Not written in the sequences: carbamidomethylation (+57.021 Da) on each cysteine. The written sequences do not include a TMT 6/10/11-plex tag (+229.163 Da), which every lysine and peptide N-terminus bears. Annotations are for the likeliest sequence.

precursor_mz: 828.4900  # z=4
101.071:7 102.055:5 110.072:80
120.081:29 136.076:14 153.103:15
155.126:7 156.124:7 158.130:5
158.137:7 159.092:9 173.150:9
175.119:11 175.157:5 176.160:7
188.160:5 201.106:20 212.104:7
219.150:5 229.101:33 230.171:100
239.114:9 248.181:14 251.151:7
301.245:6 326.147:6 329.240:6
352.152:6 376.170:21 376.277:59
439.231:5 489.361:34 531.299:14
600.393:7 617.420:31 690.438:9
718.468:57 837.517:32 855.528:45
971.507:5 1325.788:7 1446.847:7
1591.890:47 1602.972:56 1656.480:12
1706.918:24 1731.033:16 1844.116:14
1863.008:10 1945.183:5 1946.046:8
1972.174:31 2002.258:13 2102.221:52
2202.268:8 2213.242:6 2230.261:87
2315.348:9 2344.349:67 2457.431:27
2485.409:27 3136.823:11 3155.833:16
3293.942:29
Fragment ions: 376.277 (y1 +K), 489.361 (y2 +L), 617.420 (y3 +Q), 718.468 (y4 +T), 855.528 (y5 +H), 329.240 (b1 +V), 531.299 (b3 +SD), 1602.972 (b8), 1731.033 (b9 +Q), 1844.116 (b10 +L), 1972.174 (b11 +Q), 2230.261 (b13 +EE), 600.393 (y3-NH3), 837.517 (y5-H2O), 2213.242 (b13-NH3), 301.245 (a1), 2202.268 (a13), 239.114 (HT internal), 251.151 (LH internal), 101.071 (Imm-Q), 102.055 (Imm-E), 110.072 (Imm-H), 230.171 (cleaved tag)
Matches:
- VSDKEKIDQLQEELLHTQLK [99%]
Formula: C136[13C]16H256N32[15N]4O44 | Theoretical neutral mass: 3309.9319 Da | Matched intensity: 53% | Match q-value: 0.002 | Protein: Dynamin-like GTPase OPA1, mitochondrial (OPA1, O60313) | Measured neutral mass: 3309.931 Da

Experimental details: The biological material was derived from Homo sapiens. The sample: strain: iPSC line with NKX2-1 GFP and SFTPC tdTomato reporters; material: iPSC-derived alveolar epithelial type 2 cells; genotype: doxycycline-inducible KRAS G12D in AAVS1; extract: whole proteome; tmt mix: doxycycline vs vehicle. The enzyme used for digestion was trypsin. The instrument was Q Exactive HF-X. Note that fragments of known charge are reported as if singly charged.